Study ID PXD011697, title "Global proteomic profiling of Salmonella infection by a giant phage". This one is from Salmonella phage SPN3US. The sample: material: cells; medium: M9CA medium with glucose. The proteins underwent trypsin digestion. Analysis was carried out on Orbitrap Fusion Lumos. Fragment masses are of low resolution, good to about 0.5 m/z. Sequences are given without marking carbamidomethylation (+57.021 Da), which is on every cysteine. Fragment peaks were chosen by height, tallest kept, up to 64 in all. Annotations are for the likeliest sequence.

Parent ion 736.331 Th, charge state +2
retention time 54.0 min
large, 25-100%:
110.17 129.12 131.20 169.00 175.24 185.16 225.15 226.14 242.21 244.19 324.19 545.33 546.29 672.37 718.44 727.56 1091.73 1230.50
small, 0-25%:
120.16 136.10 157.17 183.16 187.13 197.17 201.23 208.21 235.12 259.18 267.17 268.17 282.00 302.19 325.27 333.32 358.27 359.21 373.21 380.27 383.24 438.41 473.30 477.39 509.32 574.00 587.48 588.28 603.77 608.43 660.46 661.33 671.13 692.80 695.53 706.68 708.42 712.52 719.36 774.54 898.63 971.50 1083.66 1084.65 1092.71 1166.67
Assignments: 244.19 (y(2) +PK); 358.27 (y(3) +N); 473.30 (y(4) +D); 588.28 (y(5) +D); 1230.50 (y(10)); 242.21 (b(2) +LQ); 129.12 (y(1)-H2O); 225.15 (b(2)-NH3); 546.29 (a(5)); 971.50 (a(8)); 727.56 (prec-H2O²⁺); 120.16 (immonium F); 136.10 (immonium Y)
Leading candidate: LQFNAYM[Oxidation]DDNPK [99%]
Theoretical neutral mass: 1470.6449 Da
Measured neutral mass: 1470.647 Da
Order not shown by the fragments: L1-Q2, F3-M7, P11-K12